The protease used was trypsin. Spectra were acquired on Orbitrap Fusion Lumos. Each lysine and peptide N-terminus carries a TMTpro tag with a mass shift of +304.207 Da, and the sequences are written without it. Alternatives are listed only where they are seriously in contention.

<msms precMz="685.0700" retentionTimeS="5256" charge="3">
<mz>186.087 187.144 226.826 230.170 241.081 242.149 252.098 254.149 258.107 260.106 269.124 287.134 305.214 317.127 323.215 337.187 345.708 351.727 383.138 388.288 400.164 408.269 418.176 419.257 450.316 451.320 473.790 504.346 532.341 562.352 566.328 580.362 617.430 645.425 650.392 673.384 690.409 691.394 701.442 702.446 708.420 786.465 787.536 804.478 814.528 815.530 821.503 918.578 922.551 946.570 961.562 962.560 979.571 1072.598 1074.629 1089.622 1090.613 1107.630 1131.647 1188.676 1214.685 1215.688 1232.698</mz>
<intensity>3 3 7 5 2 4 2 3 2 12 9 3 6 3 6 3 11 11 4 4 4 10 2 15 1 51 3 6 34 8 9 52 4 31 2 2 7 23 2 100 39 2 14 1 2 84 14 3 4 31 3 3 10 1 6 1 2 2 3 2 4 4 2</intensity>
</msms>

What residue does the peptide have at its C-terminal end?
Lysine, written K.

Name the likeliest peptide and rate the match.
1. NLLGLMQGTLQEK (confidence 99%)

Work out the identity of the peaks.
186.087 [internal QG], 242.149 [internal LQ], 258.107 [internal QE], 260.106 [internal MQ], 269.124 [internal QGT-H2O], 287.134 [internal QGT], 305.214 [tag ion], 317.127 [internal MQG], 345.708 [y3-H2O²⁺], 418.176 [internal MQGT], 419.257 [b1], 451.320 [y1], 504.346 [a2], 532.341 [b2], 562.352 [y2-H2O], 580.362 [y2], 617.430 [a3], 645.425 [b3], 690.409 [y3-H2O], 691.394 [y3-NH3], 702.446 [b4], 708.420 [y3], 787.536 [a5], 804.478 [y4-NH3], 815.530 [b5], 821.503 [y4], 918.578 [a6], 922.551 [y5], 946.570 [b6], 961.562 [y6-H2O], 962.560 [y6-H2O iso1], 979.571 [y6], 1074.629 [b7], 1089.622 [y7-H2O], 1090.613 [y7-NH3], 1107.630 [y7], 1131.647 [b8], 1214.685 [b9-H2O], 1215.688 [b9-H2O iso1], 1232.698 [b9]

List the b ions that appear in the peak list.
b1, b2, b3, b4, b5, b6, b7, b8 and b9.